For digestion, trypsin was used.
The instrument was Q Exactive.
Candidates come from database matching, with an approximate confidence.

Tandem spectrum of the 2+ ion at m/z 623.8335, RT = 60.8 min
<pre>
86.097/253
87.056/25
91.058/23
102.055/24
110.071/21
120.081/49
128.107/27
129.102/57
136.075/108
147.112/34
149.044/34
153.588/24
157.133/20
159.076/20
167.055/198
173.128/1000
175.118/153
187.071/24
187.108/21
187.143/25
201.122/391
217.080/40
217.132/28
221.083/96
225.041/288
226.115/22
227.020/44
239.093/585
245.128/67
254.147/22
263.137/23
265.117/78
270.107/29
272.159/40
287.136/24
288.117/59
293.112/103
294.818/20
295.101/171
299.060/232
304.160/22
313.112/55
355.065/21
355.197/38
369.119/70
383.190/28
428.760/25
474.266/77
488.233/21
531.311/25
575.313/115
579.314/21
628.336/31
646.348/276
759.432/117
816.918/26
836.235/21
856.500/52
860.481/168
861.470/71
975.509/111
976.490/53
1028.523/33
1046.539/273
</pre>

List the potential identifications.
SIADTLATGIER
P(correct): 99%

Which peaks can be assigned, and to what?
86.10 immonium L/I, 102.06 immonium E, 159.08 internal TG, 173.13 a2, 175.12 y1, 187.07 internal AD, 201.12 b2, 217.08 internal DT, 254.15 b3-H2O, 270.11 internal ADT-H2O, 272.16 b3, 287.14 y2-NH3, 288.12 internal ADT, 304.16 y2, 474.27 y4, 488.23 b5, 575.31 y5, 628.34 y6-H2O, 646.35 y6, 759.43 y7, 860.48 y8, 975.51 y9, 1046.54 y10

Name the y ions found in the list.
y1, y2, y4, y5, y6, y7, y8, y9 and y10.

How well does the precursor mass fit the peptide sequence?
Against the calculated m/z of 623.8355, the error is -3.2 ppm.